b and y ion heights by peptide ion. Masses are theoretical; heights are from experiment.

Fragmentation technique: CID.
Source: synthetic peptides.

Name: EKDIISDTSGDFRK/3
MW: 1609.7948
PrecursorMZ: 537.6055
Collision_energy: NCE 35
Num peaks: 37
152.111 1 y2++
187.090 1 b3++
225.645 129 y3++
258.145 23 b2
283.158 14 y4++
303.214 12 y2
311.669 62 y5++
355.185 269 y6++
373.172 24 b3
401.203 2 b7++
405.709 493 y7++
450.282 147 y3
463.222 65 y8++
486.256 23 b4
495.243 255 b9++
506.738 793 y9++
523.754 6 b10++
563.280 854 y10++
565.309 52 y4
581.267 204 b11++
599.340 11 b5
619.822 218 y11++
622.331 197 y5
677.336 999 y12++
686.372 5 b6
709.363 154 y6
732.852 88 b13++
741.383 18 y13++
801.399 35 b7
810.410 48 y7
902.447 4 b8
925.437 15 y8
989.479 1 b9
1012.469 24 y9
1046.500 3 b10
1125.553 8 y10
1161.527 8 b11

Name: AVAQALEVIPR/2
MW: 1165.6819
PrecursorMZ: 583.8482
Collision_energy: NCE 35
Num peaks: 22
171.113 17 b2
175.119 38 y1
242.150 45 b3
272.172 999 y2
370.208 62 b4
385.256 719 y3
399.248 2 y7++
441.246 141 b5
463.277 101 y8++
484.324 263 y4
498.795 356 y9++
548.330 8 y10++
554.330 260 b6
613.367 454 y5
683.372 169 b7
726.451 357 y6
782.441 568 b8
797.488 273 y7
895.525 920 b9
925.547 77 y8
992.578 31 b10
996.584 110 y9

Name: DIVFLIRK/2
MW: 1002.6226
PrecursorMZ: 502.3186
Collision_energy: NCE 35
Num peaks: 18
147.113 14 y1
229.118 379 b2
265.195 9 y4++
303.214 76 y2
328.187 190 b3
338.729 82 y5++
388.263 795 y6++
416.298 259 y3
429.266 19 b7++
444.805 248 y7++
475.255 182 b4
529.382 447 y4
588.339 57 b5
676.450 999 y5
701.423 10 b6
775.519 448 y6
857.524 122 b7
888.603 1 y7

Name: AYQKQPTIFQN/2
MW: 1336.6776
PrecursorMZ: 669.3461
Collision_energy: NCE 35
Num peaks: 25
235.108 45 b2
261.119 44 y2
310.164 10 b5++
363.166 137 b3
408.188 480 y3
409.214 74 b7++
465.756 12 b8++
488.267 7 y8++
491.261 163 b4
521.272 84 y4
539.290 94 b9++
552.296 244 y9++
603.319 771 b10++
619.320 678 b5
622.320 37 y5
633.828 78 y10++
716.373 33 b6
719.372 631 y6
817.420 114 b7
847.431 180 y7
930.504 999 b8
975.526 200 y8
1077.573 243 b9
1103.584 49 y9
1205.631 6 b10